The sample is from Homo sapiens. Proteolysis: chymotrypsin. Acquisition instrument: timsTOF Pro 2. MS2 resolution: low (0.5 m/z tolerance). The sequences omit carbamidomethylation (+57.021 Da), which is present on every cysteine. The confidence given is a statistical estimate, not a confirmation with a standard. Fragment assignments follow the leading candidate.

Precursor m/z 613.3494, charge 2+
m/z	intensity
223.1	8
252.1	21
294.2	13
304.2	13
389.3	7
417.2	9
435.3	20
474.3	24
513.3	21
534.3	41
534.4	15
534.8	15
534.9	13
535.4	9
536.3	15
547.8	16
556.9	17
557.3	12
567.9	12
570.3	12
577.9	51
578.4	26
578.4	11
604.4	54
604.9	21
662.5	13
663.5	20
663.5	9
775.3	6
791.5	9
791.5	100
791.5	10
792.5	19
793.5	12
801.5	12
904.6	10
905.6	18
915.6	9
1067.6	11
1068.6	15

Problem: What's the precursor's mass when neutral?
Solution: The expression (m/z − 1.00728) × 2 evaluates to 1224.684 Da.

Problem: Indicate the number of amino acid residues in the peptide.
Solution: Residues: 10.

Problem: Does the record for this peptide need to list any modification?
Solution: No, none to report.

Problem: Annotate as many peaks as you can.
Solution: 534.3 is y4, 662.5 is y5 +K, 791.5 is y6 +E, 904.6 is y7 +I, 1067.6 is y8 +Y, 577.9 is y9(2+) +S, 474.3 is b8(2+), 547.8 is b9(2+) +F, 304.2 is b3-H2O, 294.2 is a3, 536.3 is a5, 417.2 is b4-H2O or y3-H2O, 435.3 is b4 or y3, 604.4 is p-H2O(2+)

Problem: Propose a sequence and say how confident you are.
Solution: ASYIEKVRFL
ID confidence: 0.99
Competing matches: none close

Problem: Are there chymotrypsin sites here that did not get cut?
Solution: Missed cleavage count: 2; located after Y3 and F9.

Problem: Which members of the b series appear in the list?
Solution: b8 and b9.

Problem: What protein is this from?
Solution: Glial fibrillary acidic protein (GFAP, P14136), residues 81 to 90.

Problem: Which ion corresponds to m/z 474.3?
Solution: Identity of m/z 474.3: b8(2+) - the first 8 residues (ASYIEKVR), charge 2+.